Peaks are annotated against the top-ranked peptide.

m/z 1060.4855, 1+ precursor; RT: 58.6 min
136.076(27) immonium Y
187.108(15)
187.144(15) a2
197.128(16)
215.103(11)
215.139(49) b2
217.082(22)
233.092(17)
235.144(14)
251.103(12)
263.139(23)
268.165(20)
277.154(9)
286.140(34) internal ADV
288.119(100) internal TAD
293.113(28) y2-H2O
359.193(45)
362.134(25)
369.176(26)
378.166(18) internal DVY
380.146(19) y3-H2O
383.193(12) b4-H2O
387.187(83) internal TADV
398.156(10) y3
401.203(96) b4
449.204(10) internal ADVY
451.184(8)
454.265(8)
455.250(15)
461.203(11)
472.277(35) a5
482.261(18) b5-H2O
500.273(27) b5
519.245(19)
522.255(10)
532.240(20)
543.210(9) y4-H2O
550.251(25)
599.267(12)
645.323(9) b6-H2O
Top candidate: ITADVYSEY
Probability: 0.99
Next best: none
Formula: C48H69N9O18 | Monoisotopic mass: 1059.4761 Da | Precursor error: +2.0 ppm | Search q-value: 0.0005 | Observed mass: 1059.478 Da | Residues the ladder does not order: I1-T2, A3-D4, S7-Y9

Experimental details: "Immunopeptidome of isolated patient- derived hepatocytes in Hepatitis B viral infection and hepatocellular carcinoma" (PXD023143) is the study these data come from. Sample source (organism): Homo sapiens. The sample: extract: HLA-I bound peptides (immunoprecipitation). No digest: the peptides were measured without adding a protease. Mass spectrometer Orbitrap Fusion Lumos, fragmentation HCD.